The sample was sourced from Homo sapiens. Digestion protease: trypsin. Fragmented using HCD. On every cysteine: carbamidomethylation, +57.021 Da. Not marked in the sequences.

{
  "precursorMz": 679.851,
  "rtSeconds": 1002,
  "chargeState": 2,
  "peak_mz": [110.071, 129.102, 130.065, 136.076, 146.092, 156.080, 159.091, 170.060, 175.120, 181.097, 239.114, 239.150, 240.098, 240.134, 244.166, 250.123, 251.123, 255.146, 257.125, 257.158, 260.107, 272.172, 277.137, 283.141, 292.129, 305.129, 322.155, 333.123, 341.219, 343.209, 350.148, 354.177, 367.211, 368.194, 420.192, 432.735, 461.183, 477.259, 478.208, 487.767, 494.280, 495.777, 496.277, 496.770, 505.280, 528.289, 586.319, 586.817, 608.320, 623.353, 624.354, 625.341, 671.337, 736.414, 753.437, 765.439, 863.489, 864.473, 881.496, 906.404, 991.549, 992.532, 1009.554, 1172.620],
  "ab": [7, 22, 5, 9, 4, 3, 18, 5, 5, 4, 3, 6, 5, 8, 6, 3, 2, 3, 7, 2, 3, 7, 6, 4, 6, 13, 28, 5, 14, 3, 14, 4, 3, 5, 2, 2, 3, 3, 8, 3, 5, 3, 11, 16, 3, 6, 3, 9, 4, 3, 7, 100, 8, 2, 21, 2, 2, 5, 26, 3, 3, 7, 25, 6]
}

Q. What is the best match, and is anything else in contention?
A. {"WYQQKPGQAPR": "99%"}

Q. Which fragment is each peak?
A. imm Y 136.08 | imm W 159.09 | y1 175.12 | y2-NH3 255.15 | int. QQ 257.13 | int. QK 257.16 | y2 272.17 | int. PGQ 283.14 | int. YQ 292.13 | a2 322.16 | y3 343.21 | b2 350.15 | int. PGQA 354.18 | y8-NH3++ 432.74 | b3-NH3 461.18 | b3 478.21 | y9-NH3++ 496.77 | y9++ 505.28 | y5 528.29 | y10++ 586.82 | y6-NH3 608.32 | y6 625.34 | parent-NH3++ 671.34 | y7-NH3 736.41 | y7 753.44 | y8-NH3 864.47 | y8 881.50 | y9-NH3 992.53 | y9 1009.55 | y10 1172.62